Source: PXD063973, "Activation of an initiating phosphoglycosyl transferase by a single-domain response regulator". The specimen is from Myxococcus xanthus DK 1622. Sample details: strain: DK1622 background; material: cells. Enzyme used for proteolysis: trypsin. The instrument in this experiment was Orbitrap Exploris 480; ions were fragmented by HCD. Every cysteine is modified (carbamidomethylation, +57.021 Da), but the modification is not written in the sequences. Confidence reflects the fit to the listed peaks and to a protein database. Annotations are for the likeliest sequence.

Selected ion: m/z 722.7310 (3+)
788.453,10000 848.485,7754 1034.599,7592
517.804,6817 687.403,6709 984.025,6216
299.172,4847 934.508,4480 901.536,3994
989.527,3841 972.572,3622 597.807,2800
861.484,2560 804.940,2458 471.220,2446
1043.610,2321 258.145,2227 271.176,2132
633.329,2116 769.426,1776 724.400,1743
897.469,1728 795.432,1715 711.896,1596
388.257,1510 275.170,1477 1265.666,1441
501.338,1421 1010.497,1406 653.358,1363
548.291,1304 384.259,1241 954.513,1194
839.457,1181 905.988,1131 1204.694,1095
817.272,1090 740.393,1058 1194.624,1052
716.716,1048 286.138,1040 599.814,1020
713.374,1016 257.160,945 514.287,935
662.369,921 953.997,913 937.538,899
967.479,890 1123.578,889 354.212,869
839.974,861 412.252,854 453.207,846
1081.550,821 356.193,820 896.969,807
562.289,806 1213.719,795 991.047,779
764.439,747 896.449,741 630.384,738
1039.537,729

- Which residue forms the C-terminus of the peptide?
  Lysine, written K.

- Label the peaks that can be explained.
  275.170 y_2 | 388.257 y_3 | 501.338 y_4 | 630.384 y_5 | 687.403 y_6 | 788.453 y_7 | 901.536 y_8 | 972.572 y_9 | 1043.610 y_10 | 1213.719 y_12 | 764.439 y_15^2 | 848.485 y_17^2 | 905.988 y_18^2 | 934.508 y_19^2 | 991.047 y_20^2 | 299.172 b_4 | 356.193 b_5 | 471.220 b_6 | 1010.497 b_12 | 1123.578 b_13 | 562.289 b_13^2 | 1194.624 b_14 | 597.807 b_14^2 | 1265.666 b_15 | 633.329 b_15^2 | 740.393 b_17^2 | 257.160 y_2-H2O | 258.145 y_2-NH3 | 839.974 y_17-NH3^2 | 453.207 b_6-H2O | 271.176 a_4 | 716.716 parent-H2O^3 | 286.138 internal-LGD | 354.212 internal-PAGK

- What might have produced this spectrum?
  GGALGDPAGKEGLAALTGELLQK
Conf.: near certain